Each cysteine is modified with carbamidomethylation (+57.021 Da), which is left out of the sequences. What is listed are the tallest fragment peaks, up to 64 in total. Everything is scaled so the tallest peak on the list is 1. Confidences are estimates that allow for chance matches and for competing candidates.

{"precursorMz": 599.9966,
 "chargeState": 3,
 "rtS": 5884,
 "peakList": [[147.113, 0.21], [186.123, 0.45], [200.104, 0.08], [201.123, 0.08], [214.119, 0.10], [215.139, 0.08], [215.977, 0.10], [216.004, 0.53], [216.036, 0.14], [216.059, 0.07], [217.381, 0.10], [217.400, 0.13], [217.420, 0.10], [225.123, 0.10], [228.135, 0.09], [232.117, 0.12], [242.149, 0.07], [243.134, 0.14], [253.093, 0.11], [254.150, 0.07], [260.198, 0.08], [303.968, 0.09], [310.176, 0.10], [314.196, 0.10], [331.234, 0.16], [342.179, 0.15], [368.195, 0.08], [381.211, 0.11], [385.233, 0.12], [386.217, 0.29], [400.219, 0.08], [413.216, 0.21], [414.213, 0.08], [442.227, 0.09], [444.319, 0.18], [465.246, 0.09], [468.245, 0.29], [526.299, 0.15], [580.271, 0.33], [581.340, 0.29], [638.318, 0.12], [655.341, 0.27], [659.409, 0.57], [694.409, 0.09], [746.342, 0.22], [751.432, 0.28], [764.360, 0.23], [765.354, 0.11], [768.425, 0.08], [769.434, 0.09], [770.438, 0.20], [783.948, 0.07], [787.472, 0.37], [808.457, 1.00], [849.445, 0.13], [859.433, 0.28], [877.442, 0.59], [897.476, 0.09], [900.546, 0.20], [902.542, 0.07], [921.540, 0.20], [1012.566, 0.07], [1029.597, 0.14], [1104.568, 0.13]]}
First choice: DLVHDPSLLGGIISAYK
Assignment confidence: 0.99
Molecular formula: C82H132N20O25
Calculated monoisotopic mass: 1796.9672 Da
Explained intensity: 39%
Cleavages seen: 11 of 16
Neutral mass: 1796.968 Da
Assigned peaks:
y(1): 147.113
a(2): 201.123
internal LGG: 228.135
y(2): 310.176
y(3): 381.211
b(4): 465.246
y(4): 468.245
b(5): 580.271
y(6): 694.409
b(7)-H2O: 746.342
y(7): 751.432
b(7): 764.360
y(8): 808.457
a(8): 849.445
b(8)-H2O: 859.433
b(8): 877.442
y(9): 921.540
b(11): 1104.568
Looks chimeric with: NVQALEIELQSQLALK/3 at m/z 599.68, with b(2) 214.119, y(2) 260.198, y(3) 331.234, b(3) 342.179, b(4) 413.216, y(4) 444.319, b(5) 526.299, b(6) 655.341, y(6) 659.409, b(7) 768.425, y(7) 787.472, y(8) 900.546, y(9) 1029.597

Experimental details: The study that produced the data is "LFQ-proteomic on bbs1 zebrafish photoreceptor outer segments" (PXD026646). Sampled organism(s): Danio rerio. Sample conditions: material: photoreceptor outer segments (retina); genotype: wild type sibling; time: adult, 5 months; extract: sucrose gradient enriched outer segments. Proteins were digested with trypsin. The spectra come from Q Exactive HF, and fragmentation was by HCD.